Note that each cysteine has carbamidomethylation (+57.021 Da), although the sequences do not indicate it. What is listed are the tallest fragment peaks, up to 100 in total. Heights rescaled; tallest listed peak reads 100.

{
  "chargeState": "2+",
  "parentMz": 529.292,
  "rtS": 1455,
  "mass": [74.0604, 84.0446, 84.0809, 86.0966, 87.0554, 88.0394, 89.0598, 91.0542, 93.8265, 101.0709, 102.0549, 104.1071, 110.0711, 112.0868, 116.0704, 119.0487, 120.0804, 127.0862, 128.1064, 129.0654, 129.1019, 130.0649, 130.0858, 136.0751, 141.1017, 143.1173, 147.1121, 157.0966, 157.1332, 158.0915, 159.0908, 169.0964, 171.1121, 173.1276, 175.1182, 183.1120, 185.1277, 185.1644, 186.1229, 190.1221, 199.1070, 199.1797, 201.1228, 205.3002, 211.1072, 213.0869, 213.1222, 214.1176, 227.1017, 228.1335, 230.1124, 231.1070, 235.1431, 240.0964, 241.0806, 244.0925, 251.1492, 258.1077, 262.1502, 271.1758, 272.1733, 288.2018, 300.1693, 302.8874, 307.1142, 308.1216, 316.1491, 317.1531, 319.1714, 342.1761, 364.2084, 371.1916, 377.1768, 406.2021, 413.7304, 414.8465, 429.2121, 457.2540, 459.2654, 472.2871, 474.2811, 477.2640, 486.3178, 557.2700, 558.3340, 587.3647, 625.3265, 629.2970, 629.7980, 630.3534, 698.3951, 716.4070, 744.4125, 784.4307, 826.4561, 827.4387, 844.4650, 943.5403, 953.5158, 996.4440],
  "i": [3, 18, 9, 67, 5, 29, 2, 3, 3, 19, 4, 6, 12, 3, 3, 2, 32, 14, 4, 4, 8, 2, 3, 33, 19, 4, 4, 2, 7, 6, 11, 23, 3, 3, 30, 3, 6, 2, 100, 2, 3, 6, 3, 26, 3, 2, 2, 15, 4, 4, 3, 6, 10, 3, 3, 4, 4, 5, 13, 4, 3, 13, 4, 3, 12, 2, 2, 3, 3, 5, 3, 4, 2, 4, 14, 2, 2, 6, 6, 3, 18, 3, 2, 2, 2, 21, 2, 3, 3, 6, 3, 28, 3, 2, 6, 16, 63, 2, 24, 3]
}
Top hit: NVQELWLR, 99%
Chemical formula: C48H76N14O13
Calculated monoisotopic mass: 1056.5716 Da
Backbone bonds with an ion: 7 of 7
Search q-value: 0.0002
From protein: Enoyl-CoA delta isomerase 1, mitochondrial (Eci1, P42125)
Position in protein: 114-121
Species: Mus musculus
Order not shown by the fragments: none
Fragment annotation:
175.1182: y1+
288.2018: y2+
474.2811: y3+
587.3647: y4+
716.4070: y5+
844.4650: y6+
943.5403: y7+
214.1176: b2+
342.1761: b3+
158.0915: y1-NH3+
271.1758: y2-NH3+
457.2540: y3-NH3+
698.3951: y5-H2O+
826.4561: y6-H2O+
827.4387: y6-NH3+
413.7304: y6-H2O++
87.0554: a1+
186.1229: a2+
228.1335: VQ internal
230.1124: QE-CO internal
240.0964: QE-H2O internal
258.1077: QE internal
272.1733: LW-CO internal
300.1693: LW internal
371.1916: QEL internal
429.2121: ELW internal
557.2700: QELW internal
84.0446: E-H2O immonium
86.0966: L/I immonium
101.0709: Q immonium
102.0549: E immonium
112.0868: R-NH3 immonium
159.0908: W immonium

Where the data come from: Taxon: Mus musculus. Conditions of this sample: genotype: wild type; treatment: anti-MCCA antibody pull-down. The proteins had been digested by trypsin. Recorded with HCD fragmentation (instrument: Q Exactive).